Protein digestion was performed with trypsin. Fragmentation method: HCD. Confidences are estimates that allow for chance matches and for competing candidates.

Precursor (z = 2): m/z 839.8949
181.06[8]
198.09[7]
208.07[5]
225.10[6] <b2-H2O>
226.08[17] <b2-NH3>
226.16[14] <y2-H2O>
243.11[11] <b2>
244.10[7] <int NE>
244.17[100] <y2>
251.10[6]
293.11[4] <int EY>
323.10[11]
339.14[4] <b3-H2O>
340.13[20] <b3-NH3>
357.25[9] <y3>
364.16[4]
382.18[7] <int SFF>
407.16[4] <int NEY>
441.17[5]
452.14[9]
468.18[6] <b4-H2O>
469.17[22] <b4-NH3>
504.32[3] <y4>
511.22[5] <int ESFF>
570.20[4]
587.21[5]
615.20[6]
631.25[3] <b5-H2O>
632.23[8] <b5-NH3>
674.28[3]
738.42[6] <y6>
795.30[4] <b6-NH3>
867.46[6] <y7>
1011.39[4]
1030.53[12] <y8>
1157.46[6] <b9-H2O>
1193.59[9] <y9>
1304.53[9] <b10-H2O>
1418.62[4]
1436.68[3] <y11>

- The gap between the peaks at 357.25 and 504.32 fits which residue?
  gap=147.07; residue=phenylalanine (F); residue mass=147.07

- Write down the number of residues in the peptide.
  Number of residues: 13.

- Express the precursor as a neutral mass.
  1677.775 Da [(m/z − 1.00728) × 2].

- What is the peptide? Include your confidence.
  QNNEYYESFFIPK (0.99)

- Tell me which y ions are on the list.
  y2, y3, y4, y6, y7, y8, y9 and y11.

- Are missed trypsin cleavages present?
  Zero missed sites.

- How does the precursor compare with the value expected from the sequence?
  Calculated m/z: 839.8910; error: +4.6 ppm.

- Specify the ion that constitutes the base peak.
  For m/z 244.17, the assignment is y2: the last 2 residues (PK), charge 1+.